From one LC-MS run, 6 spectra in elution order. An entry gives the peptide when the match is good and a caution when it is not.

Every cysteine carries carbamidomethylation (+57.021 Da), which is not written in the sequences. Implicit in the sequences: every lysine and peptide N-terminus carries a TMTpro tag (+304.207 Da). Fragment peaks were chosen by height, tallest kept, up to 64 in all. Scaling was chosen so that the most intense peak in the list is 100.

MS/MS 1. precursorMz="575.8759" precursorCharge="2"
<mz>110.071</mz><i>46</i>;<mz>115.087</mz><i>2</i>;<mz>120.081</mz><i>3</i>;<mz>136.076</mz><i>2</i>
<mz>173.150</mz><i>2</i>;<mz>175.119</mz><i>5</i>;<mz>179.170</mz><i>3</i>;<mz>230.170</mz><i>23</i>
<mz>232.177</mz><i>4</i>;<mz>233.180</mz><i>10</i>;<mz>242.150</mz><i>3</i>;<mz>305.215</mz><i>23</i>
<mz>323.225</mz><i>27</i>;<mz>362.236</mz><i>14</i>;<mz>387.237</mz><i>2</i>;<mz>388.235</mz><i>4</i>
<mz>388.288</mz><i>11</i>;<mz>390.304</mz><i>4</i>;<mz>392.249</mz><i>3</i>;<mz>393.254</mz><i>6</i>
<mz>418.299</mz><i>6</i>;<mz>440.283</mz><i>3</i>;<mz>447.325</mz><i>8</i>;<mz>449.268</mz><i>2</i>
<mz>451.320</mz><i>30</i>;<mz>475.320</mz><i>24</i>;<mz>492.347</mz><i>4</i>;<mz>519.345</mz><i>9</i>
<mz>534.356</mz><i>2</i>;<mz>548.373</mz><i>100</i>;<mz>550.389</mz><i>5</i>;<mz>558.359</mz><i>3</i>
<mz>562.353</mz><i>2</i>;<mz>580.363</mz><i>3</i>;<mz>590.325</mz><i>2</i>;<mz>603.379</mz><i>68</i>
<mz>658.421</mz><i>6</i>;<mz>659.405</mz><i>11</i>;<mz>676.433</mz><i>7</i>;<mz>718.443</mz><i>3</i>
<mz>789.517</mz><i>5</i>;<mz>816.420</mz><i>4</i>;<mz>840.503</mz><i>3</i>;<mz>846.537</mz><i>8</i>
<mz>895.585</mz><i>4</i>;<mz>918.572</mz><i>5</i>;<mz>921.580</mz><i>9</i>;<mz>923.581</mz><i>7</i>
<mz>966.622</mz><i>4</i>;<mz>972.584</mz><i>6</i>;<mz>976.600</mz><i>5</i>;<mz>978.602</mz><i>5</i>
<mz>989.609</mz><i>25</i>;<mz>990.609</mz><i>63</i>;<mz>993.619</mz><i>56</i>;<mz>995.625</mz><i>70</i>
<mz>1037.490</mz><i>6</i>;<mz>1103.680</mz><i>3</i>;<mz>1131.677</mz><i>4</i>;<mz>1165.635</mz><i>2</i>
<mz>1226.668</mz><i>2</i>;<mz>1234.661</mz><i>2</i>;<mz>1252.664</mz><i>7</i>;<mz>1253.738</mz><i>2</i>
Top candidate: none found

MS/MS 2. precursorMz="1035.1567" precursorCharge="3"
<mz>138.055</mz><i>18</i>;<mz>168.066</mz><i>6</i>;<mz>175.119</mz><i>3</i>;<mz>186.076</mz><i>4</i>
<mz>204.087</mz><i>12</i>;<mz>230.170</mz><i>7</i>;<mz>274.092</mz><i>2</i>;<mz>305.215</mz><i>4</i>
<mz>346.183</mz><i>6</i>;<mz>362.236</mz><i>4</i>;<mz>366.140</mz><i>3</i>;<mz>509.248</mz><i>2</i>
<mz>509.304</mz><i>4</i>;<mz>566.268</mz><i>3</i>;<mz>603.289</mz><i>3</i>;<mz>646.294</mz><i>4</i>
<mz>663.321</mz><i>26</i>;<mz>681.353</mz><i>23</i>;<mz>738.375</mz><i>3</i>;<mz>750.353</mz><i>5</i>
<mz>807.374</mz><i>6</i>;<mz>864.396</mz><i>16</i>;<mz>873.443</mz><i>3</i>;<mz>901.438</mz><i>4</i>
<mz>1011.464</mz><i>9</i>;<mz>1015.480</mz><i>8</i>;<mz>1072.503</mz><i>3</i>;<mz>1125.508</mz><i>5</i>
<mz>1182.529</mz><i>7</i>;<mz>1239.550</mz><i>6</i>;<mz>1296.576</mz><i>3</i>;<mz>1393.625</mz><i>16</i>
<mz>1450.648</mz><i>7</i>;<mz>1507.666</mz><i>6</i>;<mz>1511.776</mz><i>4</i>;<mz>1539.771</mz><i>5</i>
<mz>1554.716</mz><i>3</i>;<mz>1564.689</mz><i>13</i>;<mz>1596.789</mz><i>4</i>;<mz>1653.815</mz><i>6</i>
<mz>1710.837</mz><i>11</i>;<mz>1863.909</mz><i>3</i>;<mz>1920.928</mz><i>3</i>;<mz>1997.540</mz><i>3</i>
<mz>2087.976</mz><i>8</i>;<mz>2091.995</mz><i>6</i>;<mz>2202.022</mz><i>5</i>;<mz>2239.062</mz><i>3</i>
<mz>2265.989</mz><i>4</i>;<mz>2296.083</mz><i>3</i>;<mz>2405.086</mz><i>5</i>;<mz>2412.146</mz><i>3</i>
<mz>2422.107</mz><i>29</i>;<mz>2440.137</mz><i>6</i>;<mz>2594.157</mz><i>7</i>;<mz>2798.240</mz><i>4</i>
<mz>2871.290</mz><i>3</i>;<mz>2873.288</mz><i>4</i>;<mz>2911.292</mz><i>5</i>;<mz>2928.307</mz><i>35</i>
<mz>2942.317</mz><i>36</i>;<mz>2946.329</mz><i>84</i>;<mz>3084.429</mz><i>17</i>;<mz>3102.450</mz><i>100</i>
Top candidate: no peptide assigned

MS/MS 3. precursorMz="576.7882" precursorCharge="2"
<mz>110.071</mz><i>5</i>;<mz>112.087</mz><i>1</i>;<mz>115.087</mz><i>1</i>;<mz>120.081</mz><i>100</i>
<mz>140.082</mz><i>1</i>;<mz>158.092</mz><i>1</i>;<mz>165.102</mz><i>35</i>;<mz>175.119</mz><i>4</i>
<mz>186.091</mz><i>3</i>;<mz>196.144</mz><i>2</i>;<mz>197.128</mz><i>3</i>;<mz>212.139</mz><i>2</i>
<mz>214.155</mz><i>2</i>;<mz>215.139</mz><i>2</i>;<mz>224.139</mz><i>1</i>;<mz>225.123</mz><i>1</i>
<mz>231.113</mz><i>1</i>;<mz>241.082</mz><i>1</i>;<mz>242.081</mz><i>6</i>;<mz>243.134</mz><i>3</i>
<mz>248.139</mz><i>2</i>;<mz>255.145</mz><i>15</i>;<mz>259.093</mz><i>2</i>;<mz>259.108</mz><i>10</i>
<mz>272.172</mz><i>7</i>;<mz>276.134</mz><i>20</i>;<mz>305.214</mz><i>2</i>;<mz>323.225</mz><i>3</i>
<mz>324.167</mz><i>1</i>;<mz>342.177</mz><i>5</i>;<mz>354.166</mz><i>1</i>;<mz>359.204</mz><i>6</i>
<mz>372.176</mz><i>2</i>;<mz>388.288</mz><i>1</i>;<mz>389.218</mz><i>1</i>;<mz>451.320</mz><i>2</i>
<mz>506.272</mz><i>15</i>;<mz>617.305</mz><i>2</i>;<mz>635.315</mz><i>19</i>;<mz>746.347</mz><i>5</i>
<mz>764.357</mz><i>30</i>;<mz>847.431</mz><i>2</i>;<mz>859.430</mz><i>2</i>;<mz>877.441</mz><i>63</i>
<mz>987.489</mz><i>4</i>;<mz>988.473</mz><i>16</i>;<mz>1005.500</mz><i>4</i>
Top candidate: unassigned

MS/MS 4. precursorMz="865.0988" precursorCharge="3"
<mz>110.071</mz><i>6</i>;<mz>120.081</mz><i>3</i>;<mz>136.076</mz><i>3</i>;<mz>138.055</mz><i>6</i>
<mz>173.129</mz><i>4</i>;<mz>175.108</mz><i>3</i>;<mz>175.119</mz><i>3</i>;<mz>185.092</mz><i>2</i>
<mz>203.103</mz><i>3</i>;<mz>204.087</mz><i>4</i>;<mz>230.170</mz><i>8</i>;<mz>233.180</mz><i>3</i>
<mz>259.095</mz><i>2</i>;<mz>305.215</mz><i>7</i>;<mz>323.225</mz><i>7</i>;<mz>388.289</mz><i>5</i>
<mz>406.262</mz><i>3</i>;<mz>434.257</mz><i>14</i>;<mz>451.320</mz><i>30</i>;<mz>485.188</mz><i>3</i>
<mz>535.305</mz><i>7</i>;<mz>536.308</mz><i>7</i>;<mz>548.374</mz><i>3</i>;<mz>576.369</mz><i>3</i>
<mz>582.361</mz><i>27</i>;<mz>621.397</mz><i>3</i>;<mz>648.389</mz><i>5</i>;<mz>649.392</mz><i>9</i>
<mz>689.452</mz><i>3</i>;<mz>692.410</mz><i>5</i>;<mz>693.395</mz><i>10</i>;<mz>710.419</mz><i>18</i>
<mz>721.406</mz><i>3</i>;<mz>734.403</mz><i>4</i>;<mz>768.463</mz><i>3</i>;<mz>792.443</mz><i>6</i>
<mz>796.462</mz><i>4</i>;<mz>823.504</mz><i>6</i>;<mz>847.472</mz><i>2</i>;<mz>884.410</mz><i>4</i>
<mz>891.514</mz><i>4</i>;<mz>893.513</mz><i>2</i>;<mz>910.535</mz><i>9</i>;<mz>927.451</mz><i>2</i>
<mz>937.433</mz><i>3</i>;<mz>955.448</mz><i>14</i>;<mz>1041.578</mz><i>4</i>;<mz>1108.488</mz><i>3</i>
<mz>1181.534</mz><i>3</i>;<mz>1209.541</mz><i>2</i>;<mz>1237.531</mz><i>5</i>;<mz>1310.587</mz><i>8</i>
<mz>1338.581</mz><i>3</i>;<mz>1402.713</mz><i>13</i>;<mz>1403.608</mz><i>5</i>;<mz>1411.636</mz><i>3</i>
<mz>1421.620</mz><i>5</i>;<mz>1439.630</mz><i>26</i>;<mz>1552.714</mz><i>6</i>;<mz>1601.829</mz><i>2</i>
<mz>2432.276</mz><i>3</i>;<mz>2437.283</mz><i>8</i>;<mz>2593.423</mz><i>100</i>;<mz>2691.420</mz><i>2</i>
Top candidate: no confident match

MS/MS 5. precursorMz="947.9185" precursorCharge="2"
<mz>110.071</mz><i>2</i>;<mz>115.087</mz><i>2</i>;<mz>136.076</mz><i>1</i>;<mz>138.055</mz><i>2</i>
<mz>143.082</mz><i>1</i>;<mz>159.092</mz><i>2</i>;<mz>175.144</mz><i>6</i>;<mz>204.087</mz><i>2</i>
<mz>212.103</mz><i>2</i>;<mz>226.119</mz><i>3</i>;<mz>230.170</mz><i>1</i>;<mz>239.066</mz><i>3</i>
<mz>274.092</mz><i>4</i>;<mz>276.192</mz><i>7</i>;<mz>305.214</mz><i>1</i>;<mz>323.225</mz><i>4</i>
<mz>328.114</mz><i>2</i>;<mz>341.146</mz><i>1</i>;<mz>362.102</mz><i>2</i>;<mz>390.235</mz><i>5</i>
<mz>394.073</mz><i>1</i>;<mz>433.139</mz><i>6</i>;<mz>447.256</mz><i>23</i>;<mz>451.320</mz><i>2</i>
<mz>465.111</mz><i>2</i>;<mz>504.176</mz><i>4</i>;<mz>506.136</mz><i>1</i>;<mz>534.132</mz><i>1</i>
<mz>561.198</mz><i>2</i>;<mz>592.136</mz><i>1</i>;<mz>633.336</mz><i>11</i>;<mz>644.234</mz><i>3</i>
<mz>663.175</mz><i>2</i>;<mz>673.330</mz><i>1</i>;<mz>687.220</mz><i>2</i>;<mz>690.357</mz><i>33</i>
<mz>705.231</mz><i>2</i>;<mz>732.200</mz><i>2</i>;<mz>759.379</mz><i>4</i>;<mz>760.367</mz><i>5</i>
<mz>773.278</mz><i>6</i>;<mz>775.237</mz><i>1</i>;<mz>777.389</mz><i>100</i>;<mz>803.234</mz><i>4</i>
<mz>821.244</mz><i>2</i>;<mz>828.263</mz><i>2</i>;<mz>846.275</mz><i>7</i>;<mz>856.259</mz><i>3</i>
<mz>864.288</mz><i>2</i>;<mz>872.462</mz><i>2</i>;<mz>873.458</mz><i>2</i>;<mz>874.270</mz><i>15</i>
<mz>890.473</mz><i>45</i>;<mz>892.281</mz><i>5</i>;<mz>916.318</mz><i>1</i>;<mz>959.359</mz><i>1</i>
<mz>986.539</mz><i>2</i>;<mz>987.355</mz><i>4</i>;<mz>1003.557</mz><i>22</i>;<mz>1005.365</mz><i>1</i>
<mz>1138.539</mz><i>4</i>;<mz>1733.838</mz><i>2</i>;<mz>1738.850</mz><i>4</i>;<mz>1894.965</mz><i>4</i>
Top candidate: no reliable match

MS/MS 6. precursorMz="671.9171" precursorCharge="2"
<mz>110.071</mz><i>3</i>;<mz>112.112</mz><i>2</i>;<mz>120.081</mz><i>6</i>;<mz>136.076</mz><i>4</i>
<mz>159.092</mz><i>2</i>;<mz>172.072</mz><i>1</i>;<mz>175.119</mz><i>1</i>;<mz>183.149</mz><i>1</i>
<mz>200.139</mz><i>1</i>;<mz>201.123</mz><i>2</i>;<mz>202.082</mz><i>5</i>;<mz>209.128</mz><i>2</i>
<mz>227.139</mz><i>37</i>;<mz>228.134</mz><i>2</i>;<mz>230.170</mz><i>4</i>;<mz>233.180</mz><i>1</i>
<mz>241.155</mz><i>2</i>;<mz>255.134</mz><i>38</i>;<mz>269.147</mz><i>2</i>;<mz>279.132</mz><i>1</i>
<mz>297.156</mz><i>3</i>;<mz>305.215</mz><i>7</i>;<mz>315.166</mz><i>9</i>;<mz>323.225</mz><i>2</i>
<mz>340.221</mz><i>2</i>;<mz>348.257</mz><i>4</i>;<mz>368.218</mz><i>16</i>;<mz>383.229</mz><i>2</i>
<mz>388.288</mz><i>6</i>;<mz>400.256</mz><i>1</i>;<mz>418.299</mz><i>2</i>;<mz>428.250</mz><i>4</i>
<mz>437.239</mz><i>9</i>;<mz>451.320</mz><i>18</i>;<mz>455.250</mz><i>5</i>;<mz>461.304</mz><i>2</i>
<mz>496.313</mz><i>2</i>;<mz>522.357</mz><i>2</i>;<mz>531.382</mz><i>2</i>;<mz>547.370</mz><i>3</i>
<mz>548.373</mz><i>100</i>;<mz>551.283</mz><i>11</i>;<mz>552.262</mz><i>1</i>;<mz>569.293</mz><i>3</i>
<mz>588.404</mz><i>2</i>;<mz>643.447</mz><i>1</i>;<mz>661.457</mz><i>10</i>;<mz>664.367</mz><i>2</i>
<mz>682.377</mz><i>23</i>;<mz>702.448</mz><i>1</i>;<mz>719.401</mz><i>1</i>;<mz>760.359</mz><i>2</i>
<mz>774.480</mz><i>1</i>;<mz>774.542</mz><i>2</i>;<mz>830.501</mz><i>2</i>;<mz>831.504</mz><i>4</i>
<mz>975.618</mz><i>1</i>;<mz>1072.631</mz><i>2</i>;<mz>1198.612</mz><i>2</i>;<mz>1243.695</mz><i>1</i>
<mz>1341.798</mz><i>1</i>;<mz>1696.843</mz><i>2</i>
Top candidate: not identified

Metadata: The sample was prepared from Rattus norvegicus. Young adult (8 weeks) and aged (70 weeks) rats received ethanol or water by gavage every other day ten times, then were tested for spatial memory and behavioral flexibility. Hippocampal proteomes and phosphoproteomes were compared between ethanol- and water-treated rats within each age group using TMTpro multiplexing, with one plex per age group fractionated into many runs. Recorded for this sample: material: hippocampus; time: young adult (8 weeks old at start); tmt mix: ethanol gavage and water gavage rats; fraction: 12. Proteolysis: trypsin. The instrument in this experiment was Q Exactive HF.